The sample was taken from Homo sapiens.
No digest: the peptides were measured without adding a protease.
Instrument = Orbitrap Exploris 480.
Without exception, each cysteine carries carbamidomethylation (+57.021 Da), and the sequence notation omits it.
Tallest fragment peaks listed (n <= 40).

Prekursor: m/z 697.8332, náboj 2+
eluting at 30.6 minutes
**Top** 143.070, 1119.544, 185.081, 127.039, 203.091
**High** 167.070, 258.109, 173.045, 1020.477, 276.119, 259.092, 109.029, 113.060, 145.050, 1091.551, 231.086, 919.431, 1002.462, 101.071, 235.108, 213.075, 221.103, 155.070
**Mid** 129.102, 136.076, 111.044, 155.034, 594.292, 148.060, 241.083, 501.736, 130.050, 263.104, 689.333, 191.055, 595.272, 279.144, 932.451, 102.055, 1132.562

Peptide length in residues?
The peptide has 12 residues.

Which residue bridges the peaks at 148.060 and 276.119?
Here the gap is 128.059, a match for glutamine (Q) with its residue mass of 128.059.

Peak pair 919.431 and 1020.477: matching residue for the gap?
The match is threonine (T): gap 101.046, residue mass 101.048.

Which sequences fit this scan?
DFTVRNGETVQE
Probability correct: 99%
Lower-ranked matches: none in contention

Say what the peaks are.
101.071 -> immonium Q, 102.055 -> immonium E, 130.050 -> y1-H2O, 148.060 -> y1, 235.108 -> a2, 258.109 -> y2-H2O, 259.092 -> y2-NH3, 263.104 -> b2, 276.119 -> y2, 501.736 -> b9-H2O(2+), 919.431 -> b8, 932.451 -> y8, 1002.462 -> b9-H2O, 1020.477 -> b9, 1091.551 -> a10, 1119.544 -> b10, 1132.562 -> y10

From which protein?
Cadherin-3 (CDH3, P22223), residues 72 to 83.

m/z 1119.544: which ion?
mz=1119.544; ion=b10; description=the first 10 residues (DFTVRNGETV), charge 1+

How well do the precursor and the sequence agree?
A theoretical m/z of 697.8310 puts the error at +3.2 ppm.